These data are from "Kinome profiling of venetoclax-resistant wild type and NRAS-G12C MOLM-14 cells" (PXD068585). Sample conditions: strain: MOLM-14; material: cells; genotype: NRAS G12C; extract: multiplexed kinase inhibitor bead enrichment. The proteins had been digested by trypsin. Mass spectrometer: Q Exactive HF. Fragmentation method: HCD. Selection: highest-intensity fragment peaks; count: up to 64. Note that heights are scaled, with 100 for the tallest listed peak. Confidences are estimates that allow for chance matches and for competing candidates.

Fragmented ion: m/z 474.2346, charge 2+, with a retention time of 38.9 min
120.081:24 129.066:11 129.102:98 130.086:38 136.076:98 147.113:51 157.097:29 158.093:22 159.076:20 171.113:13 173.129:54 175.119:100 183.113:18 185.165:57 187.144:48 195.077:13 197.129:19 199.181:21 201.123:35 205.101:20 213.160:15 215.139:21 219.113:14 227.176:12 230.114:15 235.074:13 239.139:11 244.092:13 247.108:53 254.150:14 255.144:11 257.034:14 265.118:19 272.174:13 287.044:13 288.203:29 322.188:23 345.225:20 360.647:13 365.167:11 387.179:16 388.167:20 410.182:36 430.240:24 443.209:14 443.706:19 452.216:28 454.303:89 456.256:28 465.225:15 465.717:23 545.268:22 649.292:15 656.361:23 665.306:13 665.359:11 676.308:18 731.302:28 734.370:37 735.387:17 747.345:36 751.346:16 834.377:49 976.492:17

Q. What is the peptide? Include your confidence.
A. ISAMDASPR
How sure: 99%

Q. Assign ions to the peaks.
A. y1-NH3 at 158.093, a2 at 173.129, y1 at 175.119, b2-H2O at 183.113, b2 at 201.123, b3-H2O at 254.150, y2-NH3 at 255.144, y2 at 272.174, y7-H2O^2+ at 365.167, y4 at 430.240, p-H2O^2+ at 465.225, p-NH3^2+ at 465.717, y5 at 545.268, y7 at 747.345, y8 at 834.377